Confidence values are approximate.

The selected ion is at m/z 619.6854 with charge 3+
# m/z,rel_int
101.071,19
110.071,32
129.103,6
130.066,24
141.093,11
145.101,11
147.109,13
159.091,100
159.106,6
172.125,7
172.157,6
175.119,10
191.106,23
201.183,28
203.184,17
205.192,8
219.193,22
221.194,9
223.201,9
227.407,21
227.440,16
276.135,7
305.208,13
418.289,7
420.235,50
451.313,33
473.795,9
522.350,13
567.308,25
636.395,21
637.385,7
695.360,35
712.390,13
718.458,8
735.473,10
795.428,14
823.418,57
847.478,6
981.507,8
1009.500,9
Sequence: (+304.21)-DFQQWLVNAK(+304.21) (very strong, 99%)
Modifications: an iTRAQ 8-plex tag on the N-terminus and an iTRAQ 8-plex tag on K10; Calculated mass: 1856.0406 Da; Bond coverage: 9 of 9; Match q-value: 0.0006; Source protein: Nesprin-1 (SYNE1, A0A452EW00); Location: 3066-3075; Residues whose order the peaks leave open: none
Interpreted peaks:
  101.071 imm(Q)
  159.091 imm(W)
  305.208 tag ion
  420.235 b1
  451.313 y1
  522.350 y2
  567.308 b2
  636.395 y3
  695.360 b3
  735.473 y4
  795.428 a4
  823.418 b4
  981.507 a5
  1009.500 b5

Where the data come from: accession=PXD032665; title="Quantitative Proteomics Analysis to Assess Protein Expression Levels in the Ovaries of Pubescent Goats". In terms of species, the sample is from Capra hircus. The sample: strain: Anhui white goat; material: ovary; itraq mix: prepubertal and pubertal ovaries. Peptides were produced with trypsin as the protease. Tandem mass spectra were obtained on Q Exactive HF.